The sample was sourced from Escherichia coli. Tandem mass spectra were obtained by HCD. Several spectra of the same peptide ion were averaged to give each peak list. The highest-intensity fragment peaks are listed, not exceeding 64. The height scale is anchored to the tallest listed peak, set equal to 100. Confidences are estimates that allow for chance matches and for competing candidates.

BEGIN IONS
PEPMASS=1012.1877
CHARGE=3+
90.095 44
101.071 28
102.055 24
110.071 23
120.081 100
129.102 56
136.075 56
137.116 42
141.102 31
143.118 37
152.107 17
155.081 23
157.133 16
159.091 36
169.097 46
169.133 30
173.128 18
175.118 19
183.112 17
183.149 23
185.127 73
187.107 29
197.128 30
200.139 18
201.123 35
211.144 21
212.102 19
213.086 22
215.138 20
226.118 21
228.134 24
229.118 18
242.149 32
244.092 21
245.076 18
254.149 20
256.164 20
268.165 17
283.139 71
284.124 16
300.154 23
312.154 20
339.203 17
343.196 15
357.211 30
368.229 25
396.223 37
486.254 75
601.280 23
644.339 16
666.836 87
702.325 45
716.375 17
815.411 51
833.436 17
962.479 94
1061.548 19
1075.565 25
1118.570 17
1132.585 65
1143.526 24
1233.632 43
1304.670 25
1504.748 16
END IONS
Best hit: PANLK[Label:13C(6)15N(2)]WDEVGVDVVAEATGLFLTDETAR[Label:13C(6)15N(4)], 0.99
Calculated monoisotopic mass: 3033.5414 Da
Matched intensity: 65%
Backbone bonds with an ion: 21 of 27
Source protein: Glyceraldehyde-3-phosphate dehydrogenase A (gapA, P0A9B2)
Taxon: Escherichia coli
Residues whose order the peaks leave open: P1-A2, K5-D7, V11-D12, A15-E16, L20-F21
Peak labels: 185.13 [y1]; 256.16 [y2]; 357.21 [y3]; 486.25 [y4]; 601.28 [y5]; 702.33 [y6]; 815.41 [y7]; 1075.57 [y9]; 1132.59 [y10]; 1233.63 [y11]; 1304.67 [y12]; 1504.75 [y14]; 169.10 [b2]; 283.14 [b3]; 396.22 [b4]; 833.44 [b7]; 962.48 [b8]; 1061.55 [b9]; 1118.57 [b10]; 666.84 [b12^2]; 716.38 [b13^2]; 339.20 [y3-H2O]; 141.10 [a2]; 368.23 [a4]; 197.13 [internal LT-H2O]; 200.14 [internal NL-CO]; 201.12 [internal EV-CO]; 215.14 [internal LT]; 228.13 [internal NL]; 229.12 [internal EV]; 245.08 [internal DE]; 300.15 [internal VAE]; 343.20 [internal ATGL]; 102.06 [immonium E]; 120.08 [immonium F]; 159.09 [immonium W]